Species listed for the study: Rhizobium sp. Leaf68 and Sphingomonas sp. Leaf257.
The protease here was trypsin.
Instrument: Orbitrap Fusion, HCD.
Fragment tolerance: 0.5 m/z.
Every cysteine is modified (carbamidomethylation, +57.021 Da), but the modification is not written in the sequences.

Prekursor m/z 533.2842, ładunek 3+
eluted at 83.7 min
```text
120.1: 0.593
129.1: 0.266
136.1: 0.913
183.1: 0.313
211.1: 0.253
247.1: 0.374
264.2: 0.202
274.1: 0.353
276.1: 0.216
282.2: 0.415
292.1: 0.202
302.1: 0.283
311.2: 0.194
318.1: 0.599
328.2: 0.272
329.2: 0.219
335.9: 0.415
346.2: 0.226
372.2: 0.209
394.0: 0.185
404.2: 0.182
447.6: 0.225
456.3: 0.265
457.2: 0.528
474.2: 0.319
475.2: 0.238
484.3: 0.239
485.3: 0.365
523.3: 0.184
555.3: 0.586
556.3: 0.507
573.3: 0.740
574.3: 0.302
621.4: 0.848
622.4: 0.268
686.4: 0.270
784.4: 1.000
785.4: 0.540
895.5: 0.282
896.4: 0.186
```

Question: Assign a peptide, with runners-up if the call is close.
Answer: QYPIALQYFQQAK - 99%

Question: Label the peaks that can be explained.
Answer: y3 (346.2) | y4 (474.2) | y5 (621.4) | y5^2 (311.2) | y6 (784.4) | b2 (292.1) | b5 (573.3) | b6 (686.4) | y1-H2O (129.1) | y3-H2O (328.2) | y4-H2O (456.3) | b2-H2O (274.1) | b3-NH3 (372.2) | b4-H2O (484.3) | b4-NH3 (485.3) | b5-H2O (555.3) | a2 (264.2) | y7^2 or y4-NH3 (457.2) | imm. F (120.1) | imm. Y (136.1) | b5 iso1 (574.3) | y5 iso1 (622.4) | y6 iso1 (785.4)

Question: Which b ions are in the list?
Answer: b2, b5 and b6.

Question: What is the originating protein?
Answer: Tetratricopeptide repeat family protein (NS258_05325, A0A147I7D3, Sphingomonas sanguinis), residues 147 to 159 (shared; other genes: 2).

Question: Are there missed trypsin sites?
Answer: None present.